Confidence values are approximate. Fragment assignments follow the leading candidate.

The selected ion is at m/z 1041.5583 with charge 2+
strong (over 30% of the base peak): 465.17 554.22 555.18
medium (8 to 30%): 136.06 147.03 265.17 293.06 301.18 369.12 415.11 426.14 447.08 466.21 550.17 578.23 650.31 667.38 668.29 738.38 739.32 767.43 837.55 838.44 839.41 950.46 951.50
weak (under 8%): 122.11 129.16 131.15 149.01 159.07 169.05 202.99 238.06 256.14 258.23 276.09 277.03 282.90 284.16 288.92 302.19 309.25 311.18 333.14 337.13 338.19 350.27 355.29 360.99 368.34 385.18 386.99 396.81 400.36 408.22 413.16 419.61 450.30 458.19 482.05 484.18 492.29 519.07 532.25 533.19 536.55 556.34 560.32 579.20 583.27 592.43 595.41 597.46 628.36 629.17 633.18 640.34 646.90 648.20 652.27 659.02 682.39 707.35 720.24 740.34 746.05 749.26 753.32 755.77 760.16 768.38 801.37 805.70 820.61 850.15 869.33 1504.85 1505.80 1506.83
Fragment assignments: y1 147.03, y3 301.18, y4 400.36, y6 554.22, y7 667.38, y8 738.38, y9 837.55, y10 950.46, y16 1504.85, b2 293.06, b4 465.17, b5 578.23, y1-H2O 129.16, y3-NH3 284.16, y7-NH3 650.31, b4-H2O 447.08, b5-H2O 560.32, a2 265.17, a5 550.17, b4 M+1 466.21, y6 M+1 555.18, b5 M+1 579.20, y8 M+1 739.32, y16 M+1 1505.80
Candidate: YEGDIPASVAELVALPGVGPK - confident, 99%
Theoretical neutral mass: 2081.1045 Da; Precursor mass error: -1.2 ppm; Explained intensity: 49%; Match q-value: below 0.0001; Taxon: Mus musculus; Measured neutral mass: 2081.102 Da; Residues whose order the peaks leave open: Y1-E2, G3-D4, P6-E11, P16-G17, G19-P20

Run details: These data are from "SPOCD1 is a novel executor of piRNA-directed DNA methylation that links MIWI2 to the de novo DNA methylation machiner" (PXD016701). The material is from Mus musculus. The sample: material: foetal testis; time: embryonic day 16.5; genotype: Spocd1 HA-tagged (Spocd1HA/+); treatment: benzonase; extract: anti-HA immunoprecipitation. Digestion: trypsin. Note that the data were acquired on Orbitrap Fusion Lumos with HCD fragmentation. The fragment scans are low resolution (about ±0.5 m/z).